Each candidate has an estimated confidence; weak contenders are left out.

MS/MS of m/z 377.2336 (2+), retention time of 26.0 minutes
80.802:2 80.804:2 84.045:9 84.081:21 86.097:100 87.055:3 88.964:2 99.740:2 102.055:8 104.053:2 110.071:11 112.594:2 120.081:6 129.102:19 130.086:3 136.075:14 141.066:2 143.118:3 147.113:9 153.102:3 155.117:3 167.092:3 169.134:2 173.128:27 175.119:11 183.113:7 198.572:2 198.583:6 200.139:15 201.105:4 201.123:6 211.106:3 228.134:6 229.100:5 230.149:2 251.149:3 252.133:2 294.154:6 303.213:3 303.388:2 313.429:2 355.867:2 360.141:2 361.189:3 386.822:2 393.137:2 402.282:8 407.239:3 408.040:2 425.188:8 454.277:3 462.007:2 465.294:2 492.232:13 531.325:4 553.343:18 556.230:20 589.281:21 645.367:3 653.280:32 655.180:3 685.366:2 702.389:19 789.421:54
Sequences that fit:
  SIVGHLK: 0.75
Observed mass: 752.453 Da
Labelled peaks:
84.081	immonium K-NH3
86.097	immonium L/I
110.071	immonium H
129.102	y1-H2O+
130.086	y1-NH3+
147.113	y1+
173.128	a2+
183.113	b2-H2O+
201.123	b2+
294.154	internal-VGH
407.239	internal-IVGH
454.277	y4+
553.343	y5+
Probably co-isolated: INLSGNEVKR/3 at m/z 377.22, with y1+ 175.119, b2+ 228.134, y2+ 303.213, y3+ 402.282, y4+ 531.325, y5+ 645.367, y6+ 702.389, y7+ 789.421

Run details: The sample was taken from Schistosoma mansoni. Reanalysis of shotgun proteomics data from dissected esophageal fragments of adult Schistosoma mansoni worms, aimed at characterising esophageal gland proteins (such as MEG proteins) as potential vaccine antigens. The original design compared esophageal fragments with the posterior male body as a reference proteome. The sample: material: esophageal fragment of adult worm; time: adult, 45 days after mouse infection. Enzymatic digestion was performed using trypsin. The mass spectrometer was Q Exactive HF.